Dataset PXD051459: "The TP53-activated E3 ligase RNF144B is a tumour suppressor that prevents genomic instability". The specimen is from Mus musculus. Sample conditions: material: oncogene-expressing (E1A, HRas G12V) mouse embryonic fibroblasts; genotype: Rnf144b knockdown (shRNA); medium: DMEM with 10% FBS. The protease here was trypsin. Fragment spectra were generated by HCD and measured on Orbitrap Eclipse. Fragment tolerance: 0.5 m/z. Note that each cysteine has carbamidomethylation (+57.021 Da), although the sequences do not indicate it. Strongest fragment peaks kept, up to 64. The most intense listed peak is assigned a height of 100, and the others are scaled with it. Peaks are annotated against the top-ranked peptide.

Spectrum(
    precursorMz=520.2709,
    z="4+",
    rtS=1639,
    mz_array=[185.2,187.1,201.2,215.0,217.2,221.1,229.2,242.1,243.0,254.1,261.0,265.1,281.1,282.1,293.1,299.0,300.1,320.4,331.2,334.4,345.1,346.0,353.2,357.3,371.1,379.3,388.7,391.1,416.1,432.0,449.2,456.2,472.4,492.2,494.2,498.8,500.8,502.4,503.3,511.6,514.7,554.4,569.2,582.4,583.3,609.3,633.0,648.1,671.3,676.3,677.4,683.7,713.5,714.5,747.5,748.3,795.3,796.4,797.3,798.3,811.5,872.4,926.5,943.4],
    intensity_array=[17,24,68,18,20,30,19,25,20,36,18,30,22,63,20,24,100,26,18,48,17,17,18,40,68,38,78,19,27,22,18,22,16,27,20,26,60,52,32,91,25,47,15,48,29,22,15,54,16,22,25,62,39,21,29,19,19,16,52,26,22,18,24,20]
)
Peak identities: 254.1 -> b2; 334.4 -> b10 3+; 357.3 -> y6 2+; 388.7 -> b11 3+; 391.1 -> b3; 472.4 -> b9 2+; 500.8 -> b10 2+; 582.4 -> b11 2+; 648.1 -> b12 2+; 683.7 -> b13 2+; 713.5 -> y6; 714.5 -> y6 iso1; 943.4 -> b9
First choice: RPHASVGTHGYMAPEVLQK
Estimated confidence: 99%
Molecular formula: C91H144N28O26S; Calculated mass: 2077.0527 Da; Precursor error: +0.8 ppm; Explained intensity: 27%; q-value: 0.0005; Measured neutral mass: 2077.054 Da